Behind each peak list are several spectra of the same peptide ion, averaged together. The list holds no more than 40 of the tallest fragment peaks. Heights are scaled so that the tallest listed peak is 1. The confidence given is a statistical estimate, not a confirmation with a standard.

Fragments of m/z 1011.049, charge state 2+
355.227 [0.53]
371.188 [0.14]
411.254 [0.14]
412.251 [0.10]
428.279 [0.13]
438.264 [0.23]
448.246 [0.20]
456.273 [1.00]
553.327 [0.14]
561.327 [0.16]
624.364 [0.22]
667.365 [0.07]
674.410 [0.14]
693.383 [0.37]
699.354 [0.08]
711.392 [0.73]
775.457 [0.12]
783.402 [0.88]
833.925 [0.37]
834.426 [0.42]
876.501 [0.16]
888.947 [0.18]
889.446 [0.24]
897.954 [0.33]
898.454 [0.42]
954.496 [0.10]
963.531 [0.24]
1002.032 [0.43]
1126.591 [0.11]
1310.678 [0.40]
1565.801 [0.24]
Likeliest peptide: LLQTPASPSYSTTLLSSVR, 0.99
Mods: none | Calculated monoisotopic mass: 2020.0841 Da | Share of listed intensity explained: 95%
Labelled peaks: 456.27: b4, 783.40: y15++, 711.39: b7, 355.23: b3, 1002.03: p-H2O++, 898.45: y17++ iso1, 834.43: y16++ iso1, 1310.68: y12, 833.93: y16++, 693.38: b7-H2O, 897.95: y17++, 889.45: y17-NH3++, 963.53: y9, 1565.80: y15, 438.26: b4-H2O, 624.36: b6, 448.25: y4, 888.95: y17-H2O++, 876.50: y8, 561.33: y5, 553.33: b5, 674.41: y6, 428.28: a4, 775.46: y7, 1126.59: y10, 954.50: y18++, 699.35: y13++

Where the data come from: In terms of species, the sample is from Zea mays. Fragmentation mode: CID.